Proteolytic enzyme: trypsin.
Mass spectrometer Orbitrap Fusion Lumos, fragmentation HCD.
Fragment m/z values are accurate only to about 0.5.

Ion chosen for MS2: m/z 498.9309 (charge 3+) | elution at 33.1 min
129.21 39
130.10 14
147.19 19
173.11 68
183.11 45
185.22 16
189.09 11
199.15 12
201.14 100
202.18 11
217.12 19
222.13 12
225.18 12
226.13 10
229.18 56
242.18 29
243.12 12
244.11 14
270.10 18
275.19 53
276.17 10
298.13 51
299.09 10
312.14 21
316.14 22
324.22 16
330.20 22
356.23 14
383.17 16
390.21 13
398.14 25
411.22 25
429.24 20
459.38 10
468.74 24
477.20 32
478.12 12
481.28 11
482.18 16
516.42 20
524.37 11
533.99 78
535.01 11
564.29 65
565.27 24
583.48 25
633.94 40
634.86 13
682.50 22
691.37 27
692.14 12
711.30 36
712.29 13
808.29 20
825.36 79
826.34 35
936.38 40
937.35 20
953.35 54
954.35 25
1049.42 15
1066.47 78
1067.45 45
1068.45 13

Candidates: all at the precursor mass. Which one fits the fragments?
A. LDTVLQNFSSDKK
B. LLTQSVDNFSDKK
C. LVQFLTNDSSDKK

A
Matched b and y ions by option: 17 for A, 6 for B and 6 for C.

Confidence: 0.99
Annotated peaks: 147.19 is y1+, 201.14 is a2+, 229.18 is b2+, 275.19 is y2+, 312.14 is b3-H2O+, 330.20 is b3+, 356.23 is y6++ or y9+++, 390.21 is y3+, 411.22 is b4-H2O+, 429.24 is b4+, 477.20 is y4+, 478.12 is y4+ isotope, 533.99 is y9++, 564.29 is y5+, 565.27 is y5+ isotope, 583.48 is y10++, 633.94 is y11++, 691.37 is y12++, 711.30 is y6+, 712.29 is y6+ isotope, 808.29 is y7-NH3+, 825.36 is y7+, 826.34 is y7+ isotope, 953.35 is y8+, 954.35 is y8+ isotope, 1066.47 is y9+, 1067.45 is y9+ isotope